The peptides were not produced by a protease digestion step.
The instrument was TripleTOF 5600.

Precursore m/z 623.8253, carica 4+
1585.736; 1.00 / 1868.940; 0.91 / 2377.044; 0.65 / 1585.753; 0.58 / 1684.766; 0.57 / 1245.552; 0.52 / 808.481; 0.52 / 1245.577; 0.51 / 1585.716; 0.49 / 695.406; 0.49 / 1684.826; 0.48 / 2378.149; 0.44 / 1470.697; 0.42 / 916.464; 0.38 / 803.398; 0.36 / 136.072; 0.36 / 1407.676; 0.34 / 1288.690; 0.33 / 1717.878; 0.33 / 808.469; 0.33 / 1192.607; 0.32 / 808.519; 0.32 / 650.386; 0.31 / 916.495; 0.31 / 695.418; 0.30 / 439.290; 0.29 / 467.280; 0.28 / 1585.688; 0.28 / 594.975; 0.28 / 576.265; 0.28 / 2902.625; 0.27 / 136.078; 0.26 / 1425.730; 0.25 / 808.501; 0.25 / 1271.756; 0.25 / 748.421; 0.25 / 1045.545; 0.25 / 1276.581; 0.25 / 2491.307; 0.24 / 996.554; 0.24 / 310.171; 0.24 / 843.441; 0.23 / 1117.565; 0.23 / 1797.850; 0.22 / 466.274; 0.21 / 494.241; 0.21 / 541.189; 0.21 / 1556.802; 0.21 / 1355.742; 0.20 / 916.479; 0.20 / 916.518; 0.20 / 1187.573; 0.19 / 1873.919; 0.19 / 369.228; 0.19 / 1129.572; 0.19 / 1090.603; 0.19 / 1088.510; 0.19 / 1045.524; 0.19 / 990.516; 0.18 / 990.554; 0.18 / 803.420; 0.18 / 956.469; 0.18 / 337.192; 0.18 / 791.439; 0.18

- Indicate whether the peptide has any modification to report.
  The answer is no.

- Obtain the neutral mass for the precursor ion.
  Subtract 1.00728 from the m/z and multiply the result by 4: 2491.272 Da.

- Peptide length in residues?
  20 residues in total.

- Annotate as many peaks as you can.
  310.171 -> y2, 576.265 -> y4, 803.398 -> y6, 916.495 -> y7, 1045.524 -> y8, 1192.607 -> y9, 1470.697 -> y11, 1585.716 -> y12, 1684.766 -> y13, 1797.850 -> y14, 956.469 -> y15++, 695.406 -> b6, 808.501 -> b7, 791.439 -> b7-NH3, 494.241 -> int. VQHE, 541.189 -> int. DDYF, 136.078 -> imm Y

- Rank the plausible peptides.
  LPKEINLVDDYFELVQHEYK
Chance of being right: 0.99

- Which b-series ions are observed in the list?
  b6 and b7.

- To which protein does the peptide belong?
  Tumor necrosis factor alpha-induced protein 3 (TNFAIP3, P21580), residues 335 to 354.